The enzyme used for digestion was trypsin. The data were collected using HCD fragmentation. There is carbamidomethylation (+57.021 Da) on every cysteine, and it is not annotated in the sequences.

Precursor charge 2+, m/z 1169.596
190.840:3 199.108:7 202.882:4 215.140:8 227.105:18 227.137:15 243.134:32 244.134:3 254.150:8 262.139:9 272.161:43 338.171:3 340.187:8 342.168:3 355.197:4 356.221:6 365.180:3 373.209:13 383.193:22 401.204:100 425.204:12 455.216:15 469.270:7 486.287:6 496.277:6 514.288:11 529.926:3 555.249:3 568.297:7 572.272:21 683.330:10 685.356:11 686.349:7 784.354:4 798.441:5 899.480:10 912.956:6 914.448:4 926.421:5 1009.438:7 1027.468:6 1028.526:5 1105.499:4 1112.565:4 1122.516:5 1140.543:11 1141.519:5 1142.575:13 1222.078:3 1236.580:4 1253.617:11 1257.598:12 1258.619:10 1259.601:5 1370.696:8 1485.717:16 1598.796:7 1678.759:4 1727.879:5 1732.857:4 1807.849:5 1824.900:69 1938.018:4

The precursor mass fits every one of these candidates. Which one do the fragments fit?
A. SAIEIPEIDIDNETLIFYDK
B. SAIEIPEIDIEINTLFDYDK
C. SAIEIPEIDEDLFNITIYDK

Candidate A. Counting the matched b and y ions gives 17 for A, 11 for B and 10 for C.

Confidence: 99%
Identified fragments: 199.108 int(PE-CO), 215.140 int(TL), 227.105 int(PE), 243.134 int(IE), 254.150 b3-H2O, 262.139 y2, 272.161 b3, 340.187 int(EIP), 356.221 int(IEI), 373.209 a4, 383.193 b4-H2O, 401.204 b4, 425.204 y3, 455.216 int(PEID), 496.277 b5-H2O, 514.288 b5, 555.249 y4-NH3, 568.297 int(PEIDI), 572.272 y4, 683.330 int(PEIDID), 685.356 y5, 798.441 y6, 899.480 y7, 912.956 y15(2+), 1028.526 y8, 1142.575 y9, 1257.598 y10, 1370.696 y11, 1485.717 y12, 1598.796 y13, 1824.900 y15